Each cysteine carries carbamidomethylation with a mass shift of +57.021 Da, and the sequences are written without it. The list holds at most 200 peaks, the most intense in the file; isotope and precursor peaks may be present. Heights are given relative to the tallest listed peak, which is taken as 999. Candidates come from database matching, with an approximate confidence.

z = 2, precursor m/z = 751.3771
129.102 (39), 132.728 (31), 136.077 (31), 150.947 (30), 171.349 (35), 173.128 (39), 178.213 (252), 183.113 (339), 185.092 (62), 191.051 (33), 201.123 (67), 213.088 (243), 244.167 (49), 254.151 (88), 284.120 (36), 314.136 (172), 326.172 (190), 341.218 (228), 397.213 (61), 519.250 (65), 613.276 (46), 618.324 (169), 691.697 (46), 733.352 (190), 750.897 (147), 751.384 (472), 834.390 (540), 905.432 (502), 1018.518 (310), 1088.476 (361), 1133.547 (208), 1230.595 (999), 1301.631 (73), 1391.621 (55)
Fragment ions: 519.250 y5; 618.324 y6 +V; 733.352 y7 +D; 834.390 y8 +T; 905.432 y9 +A; 1018.518 y10 +L; 1133.547 y11 +D; 1230.595 y12 +P; 1301.631 y13 +A; 201.123 b2 +VT; 183.113 b2-H2O; 254.151 b3-H2O; 173.128 a2; 244.167 a3; 185.092 int PD-CO; 213.088 int PD; 326.172 int PDL
Likeliest peptide: VTAPDLATDVSGAER (99%)
PTMs: none | Molecular formula: C62H104N18O25 | Theoretical neutral mass: 1500.7420 Da | Error: -1.6 ppm | Intensity explained: 67% | Bond coverage: 9 of 14 | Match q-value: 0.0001 | Measured neutral mass: 1500.740 Da

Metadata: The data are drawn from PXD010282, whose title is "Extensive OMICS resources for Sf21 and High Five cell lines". The study's record names Spodoptera frugiperda and Trichoplusia ni. Conditions of this sample: strain: High Five; material: cells; extract: tryptic peptides, high pH reversed-phase prefractionated; method: MaxQuant Andromeda peak list, HCD FTMS. The protein sample was treated with trypsin for digestion. The peak lists were processed by MaxQuant, which moves fragments of known charge to their 1+ m/z.